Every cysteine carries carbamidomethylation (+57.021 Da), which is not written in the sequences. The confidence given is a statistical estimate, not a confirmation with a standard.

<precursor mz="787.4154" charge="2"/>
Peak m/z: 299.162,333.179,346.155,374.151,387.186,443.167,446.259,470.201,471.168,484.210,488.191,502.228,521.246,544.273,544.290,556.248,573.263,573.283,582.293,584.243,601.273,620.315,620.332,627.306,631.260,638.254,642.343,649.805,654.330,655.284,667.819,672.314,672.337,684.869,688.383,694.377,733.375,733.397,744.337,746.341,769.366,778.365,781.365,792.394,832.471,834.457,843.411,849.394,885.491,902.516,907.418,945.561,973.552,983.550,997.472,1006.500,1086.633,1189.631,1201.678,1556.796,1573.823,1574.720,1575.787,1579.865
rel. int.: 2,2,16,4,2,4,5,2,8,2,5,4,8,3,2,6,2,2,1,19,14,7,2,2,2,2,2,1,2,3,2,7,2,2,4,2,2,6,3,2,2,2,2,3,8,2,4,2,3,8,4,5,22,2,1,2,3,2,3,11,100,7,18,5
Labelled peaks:
y3	333.179
y4	446.259
y6	688.383
y8	902.516
y9	973.552
y10	1086.633
b4	374.151
b5	488.191
b6	601.273
b7	672.314
y8-NH3	885.491
y13-NH3++	684.869
b5-NH3	471.168
b6-NH3	584.243
b7-NH3	655.284
b10-H2O	997.472
a4	346.155
a6	573.283
prec	1573.823
ID: MGNANIALTEIIEGK (0.99)
Modifications: none | Mass error: -1.2 ppm | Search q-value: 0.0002 | Organism: Akkermansia muciniphila | Termini: one end was not made by the enzyme

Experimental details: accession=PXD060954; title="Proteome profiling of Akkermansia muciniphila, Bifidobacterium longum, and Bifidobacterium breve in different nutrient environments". Taxon: Akkermansia muciniphila ATCC BAA-835. The sample: strain: ATCC BAA-835; treatment: monoculture; medium: BHI base medium; material: cell pellet; time: 24 h. The digesting enzyme was trypsin. Instrument = timsTOF Pro.